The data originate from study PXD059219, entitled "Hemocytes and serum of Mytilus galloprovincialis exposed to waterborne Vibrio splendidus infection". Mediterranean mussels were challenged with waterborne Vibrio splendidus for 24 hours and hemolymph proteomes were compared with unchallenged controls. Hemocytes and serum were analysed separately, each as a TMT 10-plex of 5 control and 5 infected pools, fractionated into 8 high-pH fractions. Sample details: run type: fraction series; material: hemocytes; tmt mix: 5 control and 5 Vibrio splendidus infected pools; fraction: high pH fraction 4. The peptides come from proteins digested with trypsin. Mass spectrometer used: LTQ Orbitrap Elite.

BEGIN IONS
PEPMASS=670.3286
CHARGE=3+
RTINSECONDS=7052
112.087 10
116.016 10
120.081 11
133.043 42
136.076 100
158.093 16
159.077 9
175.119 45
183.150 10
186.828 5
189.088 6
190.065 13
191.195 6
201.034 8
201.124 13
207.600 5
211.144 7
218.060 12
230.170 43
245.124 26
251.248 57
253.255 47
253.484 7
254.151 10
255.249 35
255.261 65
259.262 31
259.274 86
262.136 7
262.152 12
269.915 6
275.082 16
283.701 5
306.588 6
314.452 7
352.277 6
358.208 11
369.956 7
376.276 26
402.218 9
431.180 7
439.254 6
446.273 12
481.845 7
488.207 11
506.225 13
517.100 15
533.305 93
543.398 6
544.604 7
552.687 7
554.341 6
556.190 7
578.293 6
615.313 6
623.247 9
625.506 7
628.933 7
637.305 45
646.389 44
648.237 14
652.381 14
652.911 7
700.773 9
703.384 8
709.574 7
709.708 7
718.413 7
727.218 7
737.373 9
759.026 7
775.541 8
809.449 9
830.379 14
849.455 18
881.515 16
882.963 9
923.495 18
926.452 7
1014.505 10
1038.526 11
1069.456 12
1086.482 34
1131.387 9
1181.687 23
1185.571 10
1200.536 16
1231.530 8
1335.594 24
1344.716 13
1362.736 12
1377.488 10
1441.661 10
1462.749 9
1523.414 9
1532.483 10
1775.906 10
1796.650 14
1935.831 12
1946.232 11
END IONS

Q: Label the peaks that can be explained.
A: [(175.119, "y1"), (262.152, "y2"), (446.273, "y4"), (533.305, "y5"), (646.389, "y6"), (809.449, "y7"), (923.495, "y8"), (1038.526, "y9"), (218.060, "b2"), (275.082, "b3"), (648.237, "b6"), (1086.482, "b10"), (1200.536, "b11"), (158.093, "y1-NH3"), (245.124, "y2-NH3"), (358.208, "y3-NH3"), (1344.716, "y12-NH3"), (1069.456, "b10-NH3"), (133.043, "a1"), (190.065, "a2"), (431.180, "int. GC[+57.0215]GR"), (439.254, "int. PILD"), (506.225, "int. LDNY"), (112.087, "imm. R-NH3"), (136.076, "imm. Y")]

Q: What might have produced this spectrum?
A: C[+57.0215]GGC[+57.0215]GRPILDNYISALSR
Estimated confidence: confident, 99%

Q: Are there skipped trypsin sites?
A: None present.

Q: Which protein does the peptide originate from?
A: LIM zinc-binding domain-containing protein (MGAL_10B092248A, A0A8B6FBW2), residues 439 to 456.

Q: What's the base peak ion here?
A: The peak at m/z 136.076 is assigned to imm. Y, which represents the immonium ion of tyrosine.

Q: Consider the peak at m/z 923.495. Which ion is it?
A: The peak at m/z 923.495 is assigned to y8, which represents the last 8 residues (NYISALSR), charge 1+.